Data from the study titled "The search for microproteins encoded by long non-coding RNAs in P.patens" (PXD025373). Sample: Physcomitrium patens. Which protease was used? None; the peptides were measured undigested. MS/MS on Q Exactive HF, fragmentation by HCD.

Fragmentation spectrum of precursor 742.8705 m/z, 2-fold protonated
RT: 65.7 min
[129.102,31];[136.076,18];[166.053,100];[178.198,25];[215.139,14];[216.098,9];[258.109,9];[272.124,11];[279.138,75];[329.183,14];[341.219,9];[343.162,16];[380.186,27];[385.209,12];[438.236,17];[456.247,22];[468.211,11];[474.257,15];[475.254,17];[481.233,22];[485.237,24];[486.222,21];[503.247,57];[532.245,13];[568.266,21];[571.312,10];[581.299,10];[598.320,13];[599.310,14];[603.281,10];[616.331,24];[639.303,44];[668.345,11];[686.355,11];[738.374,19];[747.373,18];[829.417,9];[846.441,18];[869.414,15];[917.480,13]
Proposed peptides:
1. SSTNLIMVASTTLM[+15.9949] (very strong, 99%)
Formula: C61H109N15O23S2
Explained intensity: 71%
Bond coverage: 9 of 13
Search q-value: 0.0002
Order not shown by the fragments: S1-L5
Fragment annotation: 166.05 is y1, 215.14 is y2-CH4SO, 216.10 is TN internal, 258.11 is b3-H2O, 279.14 is y2, 329.18 is TNL internal, 341.22 is NLI internal, 380.19 is y3, 475.25 is a5, 481.23 is y4, 485.24 is b5-H2O, 486.22 is b5-NH3, 503.25 is b5, 568.27 is y5, 598.32 is b6-H2O, 599.31 is b6-NH3, 616.33 is b6, 639.30 is y6, 738.37 is y7, 747.37 is b7, 829.42 is b8-NH3, 846.44 is b8, 869.41 is y8, 917.48 is b9